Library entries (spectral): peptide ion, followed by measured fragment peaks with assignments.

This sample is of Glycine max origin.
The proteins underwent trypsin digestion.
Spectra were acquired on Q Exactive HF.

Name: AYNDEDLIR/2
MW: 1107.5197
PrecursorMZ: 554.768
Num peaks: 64
84.045 7 Imm-E-H2O
84.081 6
86.097 30 Imm-L/I
87.056 9 Imm-N
88.040 5 Imm-D
91.055 2
101.071 6
102.056 4 Imm-E
104.053 8
110.071 3
112.087 2 Imm-R-NH3
120.081 15
127.087 3
129.102 8
130.086 2
133.043 2
136.076 100 Imm-Y
143.118 3
144.066 4
147.113 5
158.093 2 y1-NH3
159.092 2
171.113 3
173.128 4
175.119 27 y1
177.102 2
185.056 4
189.087 3
201.123 5
202.082 2 internal ND-CO
203.103 4
207.113 69 a2
215.139 3
217.080 4
221.128 12
230.077 3 internal ND
233.092 2
235.107 8 b2
244.166 5
246.091 2
246.156 2
271.177 3 y2-NH3
278.114 3 internal YN
288.203 5 y2
360.104 2 internal DED
374.214 3
401.286 13 y3
416.262 5
457.120 2
474.146 3 internal NDED
516.314 10 y4
517.308 2
531.289 6
600.810 3
627.341 3 y5-H2O
644.369 3
645.358 15 y5
701.388 4
759.406 2
760.384 15 y6
857.399 9 y7-NH3
858.386 3
874.425 31 y7
935.497 4
How sure: near certain

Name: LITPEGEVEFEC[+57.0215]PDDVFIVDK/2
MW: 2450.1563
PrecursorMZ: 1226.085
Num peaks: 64
199.107 36 internal TP
199.180 55 a2
227.102 53 internal PE
227.175 53 b2
229.118 8 internal EV
261.160 7 internal FI
262.140 59 y2
284.124 37 internal PEG
328.113 38 internal PDD
328.151 17 internal TPE
328.223 21 b3
361.206 65 y3
385.172 26 internal TPEG
395.156 16
413.166 100 internal PEGE
415.180 8 internal EGEV
427.184 22 internal PDDV
437.148 8 internal FEC[+57.0215]
474.292 35 y4
484.240 8
488.145 26 internal C[+57.0215]PDD
496.205 7
512.234 37 internal PEGEV
514.215 23
574.250 17 internal PDDVF
587.214 14
613.279 34
621.359 56 y5
623.268 8
625.328 7
641.276 40 internal PEGEVE
687.333 17 internal PDDVFI
720.432 24 y6
724.310 6
734.288 8
740.381 6 b7
742.332 16 y12(2+)
788.346 15
821.445 8 b8-H2O
835.462 17 y7
847.362 8
863.330 8
899.376 7
917.387 8
968.493 6 b9
992.374 7
1018.433 6
1047.533 59 y9
1062.485 20 y18(2+)
1063.465 7
1077.415 8
1178.483 7
1207.565 41 y10
1336.602 35 y11
1404.542 8
1483.682 53 y12
1484.661 36
1505.600 7
1594.687 17 y13-H2O
1612.721 41 y13
1711.772 23 y14
1713.762 9
1897.842 17 y16
2124.940 15
How sure: near certain

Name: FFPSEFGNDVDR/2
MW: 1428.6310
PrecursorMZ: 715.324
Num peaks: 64
101.071 2
102.055 5 Imm-E
110.072 6
115.050 4
116.071 1
120.081 100 Imm-F
129.102 10
130.065 1
130.086 4
136.076 9
138.055 1
147.113 5
157.097 18 internal PS-CO
157.134 1
158.092 1 y1-NH3
167.081 9 internal PS-H2O
171.076 2
173.128 2
175.119 27 y1
185.092 19 internal PS
186.087 22
187.106 1
197.129 1
199.180 2
201.123 2
215.139 3
217.082 2 internal SE
217.134 1
218.150 1
226.118 1
228.134 4
231.113 1
244.165 3
257.124 21
267.149 38 a2
277.118 2 internal EF
290.145 4 y2
295.144 7 b2
296.123 15 internal PSE-H2O
299.169 1
314.134 11 internal PSE
341.219 1
370.209 7
389.216 13 y3
433.207 1
461.201 5 internal FPSE
504.238 3 y4
568.253 6 y10(2+)
597.334 1
618.283 4 y5
675.305 22 y6
732.387 12
747.297 2
822.223 2
822.373 27 y7
831.445 5
933.394 2
951.418 16 y8
1020.440 3 y9-H2O
1021.416 2 y9-NH3
1038.448 31 y9
1048.412 3
1118.457 1
1135.500 37 y10
How sure: near certain

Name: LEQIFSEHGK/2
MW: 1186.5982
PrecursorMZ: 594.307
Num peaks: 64
84.045 29 Imm-E-H2O
84.081 17 Imm-K-NH3
86.097 100 Imm-L/I
101.071 60 Imm-Q
102.055 12 Imm-E
110.072 26 Imm-H
120.081 21 Imm-F
129.066 10
129.102 16 y1-H2O
130.086 5 y1-NH3
136.076 2
147.113 7 y1
175.119 9
186.124 4 y2-H2O
195.088 8 internal HG
196.144 6
197.128 12
204.134 22 y2
213.098 2
214.155 17 internal QI-CO
215.139 69 a2
224.139 4
240.098 12 internal EQ-H2O
242.150 5 internal QI
243.134 38 b2
249.099 3 internal EH-H2O
258.108 12 internal EQ
260.160 2
267.109 5 internal EH
323.182 5 y3-H2O
325.187 2
341.193 50 y3
352.670 4 y6(2+)
353.180 7 b3-H2O
354.140 4 internal SEH
371.192 39 b3
411.162 2 internal SEHG
435.199 3
452.224 3 y4-H2O
464.238 14 y8-H2O(2+)
464.734 17 y8-NH3(2+)
470.235 10 y4
473.218 5
484.275 2 b4
501.208 6 internal FSEH
520.244 5
528.756 5 y9-H2O(2+)
539.252 4 y5-H2O
557.267 30 y5
576.240 3
586.297 4
587.288 4
614.291 4
686.322 7 y6-H2O
704.335 61 y6
725.321 4
799.390 4
817.418 28 y7
927.470 6 y8-H2O
928.456 18 y8-NH3
945.479 14 y8
946.466 5
1039.465 3
1074.513 6 y9
How sure: near certain